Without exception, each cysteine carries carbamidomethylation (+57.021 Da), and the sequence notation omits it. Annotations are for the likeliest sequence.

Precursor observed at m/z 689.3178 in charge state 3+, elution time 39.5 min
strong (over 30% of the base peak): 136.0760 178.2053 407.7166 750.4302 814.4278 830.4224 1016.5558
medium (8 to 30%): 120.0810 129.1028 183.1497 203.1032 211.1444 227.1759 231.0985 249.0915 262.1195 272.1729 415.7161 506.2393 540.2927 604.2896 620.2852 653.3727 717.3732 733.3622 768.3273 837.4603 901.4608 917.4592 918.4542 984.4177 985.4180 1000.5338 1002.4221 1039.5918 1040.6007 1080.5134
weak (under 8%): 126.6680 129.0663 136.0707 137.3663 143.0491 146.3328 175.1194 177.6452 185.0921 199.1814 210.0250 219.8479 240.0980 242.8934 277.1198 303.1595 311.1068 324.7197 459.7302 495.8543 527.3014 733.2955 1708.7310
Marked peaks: Imm-F = 120.0810 | Imm-Y = 136.0760 | y(1) = 175.1194 | a(2) = 203.1032 | b(2) = 231.0985 | y(2) = 272.1729 | y(7)(2+) = 415.7161 | y(4) = 506.2393 | y(5) = 620.2852 | y(6) = 733.3622 | y(7) = 830.4224 | y(8) = 917.4592 | y(9) = 1080.5134
Sequence: TEFNLM[Oxidation]YAYSPLNAM[Dioxidation]PR
Match confidence: 90%
Other contenders: none found
Mass error: +1.5 ppm
Explained intensity: 34%
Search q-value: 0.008
From protein: Histone-lysine N-methyltransferase SETD5 (SETD5, Q9C0A6)
Measured neutral mass: 2064.932 Da

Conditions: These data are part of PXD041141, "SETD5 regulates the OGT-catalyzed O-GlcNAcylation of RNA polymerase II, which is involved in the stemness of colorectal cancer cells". The biological material was derived from Homo sapiens. The sample: material: cells; genotype: overexpression of Flag-tagged SETD5 and OGT; treatment: Thiamet-G (OGA inhibitor); extract: anti-FLAG immunoprecipitation, SETD5 gel band in-gel tryptic digest. Enzymatic digestion was performed using trypsin. How were the spectra acquired? On Orbitrap Fusion Lumos, using HCD.